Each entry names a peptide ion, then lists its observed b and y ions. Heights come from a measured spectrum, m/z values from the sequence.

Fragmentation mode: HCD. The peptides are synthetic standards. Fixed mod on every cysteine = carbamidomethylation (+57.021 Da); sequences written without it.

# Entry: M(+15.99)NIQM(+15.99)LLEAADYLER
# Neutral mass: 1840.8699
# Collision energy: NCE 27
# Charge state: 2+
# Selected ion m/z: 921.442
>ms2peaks
175.1190 = 154 y1
262.0856 = 598 b2
304.1616 = 115 y2
375.1697 = 838 b3
417.2456 = 139 y3
503.2282 = 213 b4
580.3090 = 301 y4
650.2637 = 250 b5
695.3359 = 299 y5
734.3610 = 92 y12 2+
763.3477 = 182 b6
766.3730 = 392 y6
790.9031 = 58 y13 2+
837.4101 = 757 y7
876.4318 = 161 b7
966.4527 = 1000 y8
1005.4744 = 93 b8
1076.5115 = 88 b9
1079.5367 = 903 y9
1147.5486 = 49 b10
1192.6208 = 606 y10
1262.5756 = 28 b11
1339.6562 = 523 y11
1467.7148 = 690 y12
1580.7988 = 129 y13